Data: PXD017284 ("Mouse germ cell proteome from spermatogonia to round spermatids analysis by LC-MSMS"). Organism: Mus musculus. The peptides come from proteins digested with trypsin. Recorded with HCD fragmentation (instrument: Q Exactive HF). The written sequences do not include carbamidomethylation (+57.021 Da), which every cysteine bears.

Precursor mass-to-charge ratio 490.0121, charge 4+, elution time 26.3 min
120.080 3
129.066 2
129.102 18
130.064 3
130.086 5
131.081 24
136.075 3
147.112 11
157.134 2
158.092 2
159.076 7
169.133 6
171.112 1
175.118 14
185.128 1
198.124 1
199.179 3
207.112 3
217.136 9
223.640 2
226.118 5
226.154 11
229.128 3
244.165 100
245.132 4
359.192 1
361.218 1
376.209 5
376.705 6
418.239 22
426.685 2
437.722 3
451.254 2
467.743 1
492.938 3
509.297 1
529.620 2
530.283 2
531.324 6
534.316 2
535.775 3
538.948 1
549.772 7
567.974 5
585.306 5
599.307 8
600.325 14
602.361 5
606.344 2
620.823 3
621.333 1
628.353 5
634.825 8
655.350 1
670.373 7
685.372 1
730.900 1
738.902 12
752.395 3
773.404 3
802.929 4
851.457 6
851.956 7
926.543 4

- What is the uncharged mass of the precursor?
  Neutral mass: 1956.019 Da; formula: (m/z − 1.00728) × 4.

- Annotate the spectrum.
  175.12 = y1 +R; 361.22 = y3 +SV; 418.24 = y4 +G; 531.32 = y5 +I; 602.36 = y6 +A; 926.54 = y10; 606.34 = y12^2+ +ER; 670.37 = y13^2+ +Q; 738.90 = y14^2+ +H; 492.94 = y14^3+; 802.93 = y15^2+ +Q; 851.46 = y16^2+ +P; 567.97 = y16^3+; 600.33 = y17^3+ +P; 159.08 = b2 +SA; 158.09 = y1-17; 131.08 = a2; 226.12 = PGA internal; 851.96 = y16^2+ iso1

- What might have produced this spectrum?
  SAPPQHQERPGAVAIGSVR
Reliability: 99%

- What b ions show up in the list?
  b2.

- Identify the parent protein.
  Ataxin-2-like protein (Atxn2l, Q7TQH0), residues 80 to 98.

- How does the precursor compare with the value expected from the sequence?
  m/z (calc) = 490.0145; error = -4.9 ppm.